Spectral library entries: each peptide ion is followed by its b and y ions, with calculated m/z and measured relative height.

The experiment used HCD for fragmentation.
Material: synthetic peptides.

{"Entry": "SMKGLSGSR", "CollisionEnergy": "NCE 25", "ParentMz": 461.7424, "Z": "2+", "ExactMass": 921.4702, "peaks": {"175.119": [32, "y1"], "219.080": [84, "b2"], "319.172": [25, "y3"], "352.706": [990, "y7^2+"], "404.196": [34, "b4"], "406.204": [221, "y4"], "418.226": [151, "y8^2+"], "517.280": [50, "b5"], "519.289": [106, "y5"], "576.310": [1000, "y6"], "704.405": [499, "y7"]}}

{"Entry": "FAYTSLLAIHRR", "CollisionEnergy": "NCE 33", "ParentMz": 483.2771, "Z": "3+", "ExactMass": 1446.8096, "peaks": {"175.119": [80, "y1"], "219.113": [128, "b2"], "234.643": [2, "y3^2+"], "291.185": [2, "y4^2+"], "326.704": [12, "y5^2+"], "331.220": [5, "y2"], "382.176": [6, "b3"], "383.246": [21, "y6^2+"], "439.788": [30, "y7^2+"], "468.279": [18, "y3"], "483.304": [174, "y8^2+"], "533.828": [352, "y9^2+"], "581.363": [11, "y4"], "615.359": [1000, "y10^2+"], "650.878": [479, "y11^2+"], "652.400": [20, "y5"], "765.484": [12, "y6"], "878.568": [3, "y7"], "965.600": [7, "y8"], "1066.648": [3, "y9"]}}

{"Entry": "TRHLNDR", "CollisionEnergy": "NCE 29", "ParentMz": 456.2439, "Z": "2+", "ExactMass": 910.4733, "peaks": {"175.119": [1000, "y1"], "258.156": [167, "b2"], "290.146": [27, "y2"], "327.670": [255, "y5^2+"], "369.188": [24, "b6^2+"], "395.215": [81, "b3"], "404.189": [80, "y3"], "405.720": [86, "y6^2+"], "508.299": [76, "b4"], "517.273": [124, "y4"], "622.342": [29, "b5"], "654.332": [512, "y5"], "737.369": [638, "b6"]}}

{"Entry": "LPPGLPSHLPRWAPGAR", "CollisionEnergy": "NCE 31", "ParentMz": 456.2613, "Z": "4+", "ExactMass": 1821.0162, "peaks": {"175.119": [39, "y1"], "200.619": [12, "y4^2+"], "211.144": [91, "b2"], "303.178": [4, "y3"], "365.218": [40, "b4"], "387.553": [30, "y10^3+"], "400.227": [59, "b8^2+"], "400.230": [59, "y4"], "407.228": [4, "y7^2+"], "448.914": [110, "y12^3+"], "455.754": [234, "y8^2+"], "456.769": [53, "b9^2+"], "471.267": [4, "y5"], "486.609": [23, "y13^3+"], "505.616": [6, "y14^3+"], "512.296": [119, "y9^2+"], "537.967": [332, "y15^3+"], "570.318": [71, "y16^3+"], "580.825": [67, "y10^2+"], "583.346": [6, "b11^2+"], "624.341": [100, "y11^2+"], "657.347": [14, "y6"], "672.868": [1000, "y12^2+"], "729.410": [73, "y13^2+"], "757.921": [248, "y14^2+"], "806.447": [62, "y15^2+"]}}

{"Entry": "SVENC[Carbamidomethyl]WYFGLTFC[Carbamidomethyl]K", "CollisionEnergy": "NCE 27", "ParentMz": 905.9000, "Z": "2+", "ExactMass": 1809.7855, "peaks": {"147.113": [78, "y1"], "187.108": [371, "b2"], "307.143": [334, "y2"], "316.150": [135, "b3"], "430.193": [168, "b4"], "454.212": [335, "y3"], "555.260": [506, "y4"], "590.224": [196, "b5"], "691.307": [59, "y10^2+"], "725.365": [786, "y6"], "776.303": [37, "b6"], "812.850": [29, "y12^2+"], "872.433": [918, "y7"], "939.367": [44, "b7"], "1035.497": [1000, "y8"], "1086.435": [13, "b8"], "1221.576": [675, "y9"], "1381.607": [316, "y10"], "1495.650": [254, "y11"], "1624.692": [160, "y12"]}}

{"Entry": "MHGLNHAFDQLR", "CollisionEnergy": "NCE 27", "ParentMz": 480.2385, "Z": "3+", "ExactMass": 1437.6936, "peaks": {"175.119": [88, "y1"], "266.148": [38, "y4^2+"], "269.107": [551, "b2"], "288.203": [26, "y2"], "326.128": [43, "b3"], "339.682": [7, "y5^2+"], "345.661": [428, "b6^2+"], "375.201": [18, "y6^2+"], "381.179": [203, "b7^2+"], "416.262": [201, "y3"], "439.212": [23, "b4"], "443.730": [158, "y7^2+"], "454.713": [15, "b8^2+"], "500.752": [96, "y8^2+"], "512.227": [27, "b9^2+"], "531.289": [231, "y4"], "553.255": [143, "b5"], "557.294": [40, "y9^2+"], "576.256": [13, "b10^2+"], "585.804": [1000, "y10^2+"], "654.334": [451, "y11^2+"], "678.357": [785, "y5"], "690.314": [48, "b6"], "749.394": [382, "y6"], "761.351": [23, "b7"], "886.453": [48, "y7"], "1000.496": [25, "y8"], "1113.580": [9, "y9"], "1170.601": [9, "y10"]}}

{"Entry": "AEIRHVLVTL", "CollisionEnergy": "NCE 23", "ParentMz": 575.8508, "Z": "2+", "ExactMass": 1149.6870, "peaks": {"132.102": [40, "y1"], "201.087": [14, "b2"], "233.150": [511, "y2"], "314.171": [21, "b3"], "332.218": [108, "y3"], "353.703": [94, "b6^2+"], "410.245": [568, "b7^2+"], "445.302": [41, "y4"], "459.780": [1000, "b8^2+"], "470.272": [34, "b4"], "475.811": [48, "y8^2+"], "510.303": [701, "b9^2+"], "607.331": [51, "b5"], "706.399": [193, "b6"], "819.484": [339, "b7"], "837.531": [32, "y7"], "918.552": [552, "b8"], "1019.600": [22, "b9"]}}

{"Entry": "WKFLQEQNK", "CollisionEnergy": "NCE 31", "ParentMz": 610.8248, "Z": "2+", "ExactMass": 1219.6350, "peaks": {"147.113": [50, "y1"], "261.156": [97, "y2"], "315.182": [198, "b2"], "389.214": [94, "y3"], "416.721": [3, "b6^2+"], "453.738": [3, "y7^2+"], "462.250": [138, "b3"], "517.785": [269, "y8^2+"], "518.257": [157, "y4"], "537.772": [5, "b8^2+"], "575.334": [35, "b4"], "646.315": [188, "y5"], "703.393": [19, "b5"], "759.400": [289, "y6"], "832.435": [17, "b6"], "906.468": [1000, "y7"], "960.494": [17, "b7"], "1034.563": [95, "y8"], "1074.537": [18, "b8"]}}